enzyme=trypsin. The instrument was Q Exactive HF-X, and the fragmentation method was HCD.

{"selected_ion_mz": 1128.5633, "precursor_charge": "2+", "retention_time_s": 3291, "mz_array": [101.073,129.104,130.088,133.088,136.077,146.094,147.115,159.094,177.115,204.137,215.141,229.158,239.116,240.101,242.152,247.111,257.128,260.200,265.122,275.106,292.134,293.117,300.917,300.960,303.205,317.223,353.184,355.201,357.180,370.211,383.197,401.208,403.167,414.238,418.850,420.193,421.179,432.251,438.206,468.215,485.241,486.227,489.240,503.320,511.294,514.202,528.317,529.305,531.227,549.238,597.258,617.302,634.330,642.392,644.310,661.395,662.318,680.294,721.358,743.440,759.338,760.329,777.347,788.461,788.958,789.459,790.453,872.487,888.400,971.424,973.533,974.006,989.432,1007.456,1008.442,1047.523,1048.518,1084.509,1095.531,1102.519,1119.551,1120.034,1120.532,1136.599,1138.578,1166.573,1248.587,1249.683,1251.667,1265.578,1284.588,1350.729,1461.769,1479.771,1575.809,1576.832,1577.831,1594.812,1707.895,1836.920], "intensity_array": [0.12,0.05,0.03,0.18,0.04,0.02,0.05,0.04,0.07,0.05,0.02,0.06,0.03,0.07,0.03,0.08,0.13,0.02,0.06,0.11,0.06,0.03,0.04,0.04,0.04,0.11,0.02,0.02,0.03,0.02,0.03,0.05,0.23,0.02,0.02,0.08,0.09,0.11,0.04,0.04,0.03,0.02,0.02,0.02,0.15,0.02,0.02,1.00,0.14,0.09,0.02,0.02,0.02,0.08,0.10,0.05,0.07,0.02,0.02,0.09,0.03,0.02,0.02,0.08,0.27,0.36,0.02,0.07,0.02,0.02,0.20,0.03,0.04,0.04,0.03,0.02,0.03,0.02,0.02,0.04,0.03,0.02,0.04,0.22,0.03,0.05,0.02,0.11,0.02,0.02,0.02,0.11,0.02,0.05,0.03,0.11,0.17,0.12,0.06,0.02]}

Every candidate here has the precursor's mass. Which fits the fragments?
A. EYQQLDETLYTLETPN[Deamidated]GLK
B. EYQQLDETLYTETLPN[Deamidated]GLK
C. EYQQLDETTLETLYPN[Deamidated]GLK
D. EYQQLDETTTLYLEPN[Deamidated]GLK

B - EYQQLDETLYTETLPN[Deamidated]GLK.

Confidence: 99%
Annotation: 101.073 -> imm Q, 129.104 -> y1-H2O, 130.088 -> y1-NH3, 136.077 -> imm Y, 147.115 -> y1, 215.141 -> int(TL), 242.152 -> int(QL), 257.128 -> int(QQ), 260.200 -> y2, 265.122 -> a2, 275.106 -> b2-H2O, 292.134 -> int(YQ), 293.117 -> b2, 317.223 -> y3, 357.180 -> int(QLD), 370.211 -> int(QQL), 383.197 -> int(LPN[Deamidated]G), 403.167 -> b3-H2O, 414.238 -> y4-H2O, 420.193 -> int(YQQ), 421.179 -> b3, 432.251 -> y4, 485.241 -> int(QQLD), 486.227 -> int(QLDE), 529.305 -> y5, 531.227 -> b4-H2O, 549.238 -> b4, 634.330 -> a5, 642.392 -> y6, 644.310 -> b5-H2O, 662.318 -> b5, 743.440 -> y7, 759.338 -> b6-H2O, 760.329 -> b6-NH3, 777.347 -> b6, 872.487 -> y8, 973.533 -> y9, 989.432 -> b8-H2O, 1102.519 -> b9-H2O, 1119.551 -> precursor-H2O++, 1120.532 -> b9, 1136.599 -> y10, 1249.683 -> y11, 1265.578 -> b10-H2O, 1350.729 -> y12, 1461.769 -> y13-H2O, 1479.771 -> y13, 1594.812 -> y14, 1707.895 -> y15